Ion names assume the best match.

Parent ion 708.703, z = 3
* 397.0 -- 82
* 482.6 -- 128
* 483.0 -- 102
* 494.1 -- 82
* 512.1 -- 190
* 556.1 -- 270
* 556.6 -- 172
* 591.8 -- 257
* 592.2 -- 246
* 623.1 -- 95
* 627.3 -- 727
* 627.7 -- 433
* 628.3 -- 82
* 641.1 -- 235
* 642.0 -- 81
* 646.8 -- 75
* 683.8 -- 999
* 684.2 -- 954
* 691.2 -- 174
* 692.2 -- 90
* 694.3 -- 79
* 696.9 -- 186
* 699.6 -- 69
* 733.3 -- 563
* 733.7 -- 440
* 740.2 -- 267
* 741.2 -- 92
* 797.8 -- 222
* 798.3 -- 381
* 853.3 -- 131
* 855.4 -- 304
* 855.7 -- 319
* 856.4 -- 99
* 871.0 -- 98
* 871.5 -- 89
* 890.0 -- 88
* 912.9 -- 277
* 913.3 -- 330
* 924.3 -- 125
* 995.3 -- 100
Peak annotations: 483.0 y9++; 556.6 y10++; 591.8 y11++; 627.3 y12++; 646.8 y18+++; 683.8 y13++; 733.3 y14++; 798.3 y15++; 855.7 y16++; 871.5 b8; 913.3 y17++
First choice: EGLDDEVLAAFGIEPAPKPR, fairly confident, 90%
Modified residues: none
Theoretical neutral mass: 2123.0899 Da
Intensity explained: 41%
Observed mass: 2123.087 Da

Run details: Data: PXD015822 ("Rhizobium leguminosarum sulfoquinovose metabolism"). Taxon: Rhizobium cf. leguminosarum. Experimental condition: material: whole cell lysate; treatment: sulfoquinovose. Proteins were cut into peptides with trypsin. Fragmentation was carried out by CID, with LTQ Orbitrap Elite as the instrument. Fragment masses are of low resolution, good to about 0.5 m/z.